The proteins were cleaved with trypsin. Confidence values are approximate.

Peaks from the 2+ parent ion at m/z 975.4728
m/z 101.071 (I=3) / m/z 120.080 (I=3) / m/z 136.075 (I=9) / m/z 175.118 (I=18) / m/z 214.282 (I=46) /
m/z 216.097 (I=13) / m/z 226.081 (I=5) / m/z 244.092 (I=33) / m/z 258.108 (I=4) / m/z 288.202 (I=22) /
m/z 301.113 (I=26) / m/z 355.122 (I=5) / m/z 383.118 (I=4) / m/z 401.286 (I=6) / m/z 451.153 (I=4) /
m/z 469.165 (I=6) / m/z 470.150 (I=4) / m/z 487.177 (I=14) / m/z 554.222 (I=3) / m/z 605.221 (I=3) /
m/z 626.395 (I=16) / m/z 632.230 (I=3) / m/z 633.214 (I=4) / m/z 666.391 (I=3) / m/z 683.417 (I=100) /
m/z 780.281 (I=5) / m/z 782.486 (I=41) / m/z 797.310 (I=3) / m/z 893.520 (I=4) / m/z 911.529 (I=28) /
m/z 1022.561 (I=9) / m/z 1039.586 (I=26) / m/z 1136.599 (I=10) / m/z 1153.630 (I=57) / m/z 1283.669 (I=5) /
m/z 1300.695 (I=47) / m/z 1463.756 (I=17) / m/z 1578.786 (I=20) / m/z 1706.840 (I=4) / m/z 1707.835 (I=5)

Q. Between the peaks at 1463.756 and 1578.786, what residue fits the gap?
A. The match is aspartate (D): gap 115.030, residue mass 115.027.

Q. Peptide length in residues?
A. The peptide has 17 residues.

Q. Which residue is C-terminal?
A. Arginine, i.e. R.

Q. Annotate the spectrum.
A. [(175.118, "y1 +R"), (288.202, "y2 +L"), (401.286, "y3 +I"), (626.395, "y5 +PQ"), (683.417, "y6 +G"), (782.486, "y7 +V"), (911.529, "y8 +E"), (1039.586, "y9 +Q"), (1153.630, "y10 +N"), (1300.695, "y11 +F"), (1463.756, "y12 +Y"), (1578.786, "y13 +D"), (1706.840, "y15 +GA"), (244.092, "b2 +NE"), (301.113, "b3 +G"), (487.177, "b5 +AD"), (797.310, "b7 +YF"), (666.391, "y6-NH3"), (893.520, "y8-H2O"), (1022.561, "y9-NH3"), (1136.599, "y10-NH3"), (1283.669, "y11-NH3"), (226.081, "b2-H2O"), (355.122, "b4-NH3"), (469.165, "b5-H2O"), (470.150, "b5-NH3"), (632.230, "b6-H2O"), (633.214, "b6-NH3"), (780.281, "b7-NH3"), (216.097, "a2"), (258.108, "internal QE"), (101.071, "Q immonium"), (120.080, "F immonium"), (136.075, "Y immonium"), (1707.835, "y15 13C")]

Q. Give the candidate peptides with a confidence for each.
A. NEGADYFNQEVGPQILR
Confidence in the match: almost certain

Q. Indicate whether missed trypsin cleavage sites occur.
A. None present.

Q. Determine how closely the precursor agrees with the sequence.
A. theoretical_mz=975.4712; error=+1.6 ppm.